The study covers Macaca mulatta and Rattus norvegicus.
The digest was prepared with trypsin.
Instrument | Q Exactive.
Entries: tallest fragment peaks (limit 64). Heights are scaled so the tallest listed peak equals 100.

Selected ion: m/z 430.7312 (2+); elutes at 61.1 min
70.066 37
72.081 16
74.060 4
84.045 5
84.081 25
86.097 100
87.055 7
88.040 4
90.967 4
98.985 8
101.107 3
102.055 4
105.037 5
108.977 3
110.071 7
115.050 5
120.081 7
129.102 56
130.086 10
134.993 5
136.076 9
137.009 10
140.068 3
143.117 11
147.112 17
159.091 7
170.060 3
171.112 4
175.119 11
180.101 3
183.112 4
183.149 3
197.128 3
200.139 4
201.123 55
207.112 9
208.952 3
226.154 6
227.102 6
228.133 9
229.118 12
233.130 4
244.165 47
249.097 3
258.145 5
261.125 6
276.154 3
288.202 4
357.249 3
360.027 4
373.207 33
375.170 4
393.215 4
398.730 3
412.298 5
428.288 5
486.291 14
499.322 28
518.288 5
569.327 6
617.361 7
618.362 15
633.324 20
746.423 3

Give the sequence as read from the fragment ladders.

The neutral mass calculated from the precursor m/z 430.7312 and charge 2+ is 859.448 Da.

Start at 19.018 (water plus a proton) and follow the y series from the C-terminus:
y1 147.112: +128.094 = K
y2 276.154: +129.042 = E
y3 373.207: +97.053 = P
y4 486.291: +113.084 = L/I
y5 633.324: +147.033 = M(+15.99)
From the last y ion up to MH+: 227.13 = a mass that would fit A + R, or L/I + N, or Q + V

b series, N-terminal residue first, counted from a proton (1.007):
b ion 115.050: +114.043 = a mass that would fit N, or G + G
b ion 228.133: +113.083 = L/I
b ion 375.170: +147.037 = M(+15.99)

Partial sequence: [114.043]LM[Oxidation]LPEK. Any L could be I.

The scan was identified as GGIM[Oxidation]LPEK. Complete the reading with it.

GG weighs 114.043, for the gap of 114.043.
The whole peptide comes to 859.447 Da, against 859.448 measured.

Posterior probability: 99%
Labelled peaks:
| m/z | ion |
|---|---|
| 70.066 | imm P |
| 84.045 | imm E-H2O |
| 84.081 | imm K-NH3 |
| 86.097 | imm L/I |
| 87.055 | a2 |
| 101.107 | imm K |
| 102.055 | imm E |
| 115.050 | b2 |
| 129.102 | y1-H2O |
| 130.086 | y1-NH3 |
| 147.112 | y1 |
| 200.139 | a3 |
| 228.133 | b3 |
| 258.145 | y2-H2O |
| 276.154 | y2 |
| 373.207 | y3 |
| 375.170 | b4 |
| 393.215 | y7-H2O++ |
| 398.730 | precursor-CH4SO++ |
| 486.291 | y4 |
| 569.327 | y5-CH4SO |
| 633.324 | y5 |